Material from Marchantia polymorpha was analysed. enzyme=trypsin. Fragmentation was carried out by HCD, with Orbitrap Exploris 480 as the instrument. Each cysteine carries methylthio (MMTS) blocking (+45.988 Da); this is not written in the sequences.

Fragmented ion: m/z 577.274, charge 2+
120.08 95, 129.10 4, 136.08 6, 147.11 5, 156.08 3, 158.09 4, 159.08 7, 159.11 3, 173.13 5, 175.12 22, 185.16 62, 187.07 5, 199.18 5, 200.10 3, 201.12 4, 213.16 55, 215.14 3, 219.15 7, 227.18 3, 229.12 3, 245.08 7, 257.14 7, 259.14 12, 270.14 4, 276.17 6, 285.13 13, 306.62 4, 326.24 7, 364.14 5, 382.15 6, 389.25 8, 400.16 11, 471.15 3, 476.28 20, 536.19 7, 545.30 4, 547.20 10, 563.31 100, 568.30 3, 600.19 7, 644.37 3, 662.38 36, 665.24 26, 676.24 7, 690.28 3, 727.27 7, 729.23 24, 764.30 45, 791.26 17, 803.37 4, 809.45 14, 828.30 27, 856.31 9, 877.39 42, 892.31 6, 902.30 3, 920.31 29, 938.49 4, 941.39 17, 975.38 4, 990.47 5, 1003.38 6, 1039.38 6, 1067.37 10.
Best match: VLIVEECM[Oxidation]R
Chance of being right: 99%
Mods: oxidation on M8 | Explained intensity: 39% | Backbone bonds with an ion: 6 of 8 | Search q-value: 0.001 | Protein match: pyruvate dehydrogenase (acetyl-transferring) (AXG93_1112s1030, A0A176WAH0) | Residues: 346-354 | Precursor neutral mass: 1152.533 Da
Fragment matches:
120.08 95 (none), 129.10 4 (none), 136.08 6 (none), 147.11 5 (none), 156.08 3 (none), 158.09 4 (y1-NH3), 159.08 7 (none), 159.11 3 (none), 173.13 5 (none), 175.12 22 (y1), 185.16 62 (a2), 187.07 5 (none), 199.18 5 (none), 200.10 3 (none), 201.12 4 (none), 213.16 55 (b2), 215.14 3 (none), 219.15 7 (none), 227.18 3 (none), 229.12 3 (none), 245.08 7 (none), 257.14 7 (none), 259.14 12 (none), 270.14 4 (none), 276.17 6 (none), 285.13 13 (none), 306.62 4 (none), 326.24 7 (b3), 364.14 5 (none), 382.15 6 (none), 389.25 8 (none), 400.16 11 (none), 471.15 3 (y3), 476.28 20 (none), 536.19 7 (y4-CH4SO), 545.30 4 (none), 547.20 10 (none), 563.31 100 (none), 568.30 3 (none), 600.19 7 (y4), 644.37 3 (none), 662.38 36 (none), 665.24 26 (y5-CH4SO), 676.24 7 (none), 690.28 3 (none), 727.27 7 (none), 729.23 24 (y5), 764.30 45 (y6-CH4SO), 791.26 17 (none), 803.37 4 (none), 809.45 14 (none), 828.30 27 (y6), 856.31 9 (none), 877.39 42 (y7-CH4SO), 892.31 6 (none), 902.30 3 (none), 920.31 29 (none), 938.49 4 (none), 941.39 17 (y7), 975.38 4 (none), 990.47 5 (y8-CH4SO), 1003.38 6 (none), 1039.38 6 (none), 1067.37 10 (none).
Probably co-isolated: HFDM[Oxidation]EDEFVSSITR, 3+, precursor 576.92. Ions: y2 276.17, b2 285.13, y3 389.25, b3 400.16, y4 476.28, b4 547.20, y5 563.31, y6 662.38, b5 676.24, b6 791.26, y7 809.45, b7 920.31, y8 938.49, b8 1067.37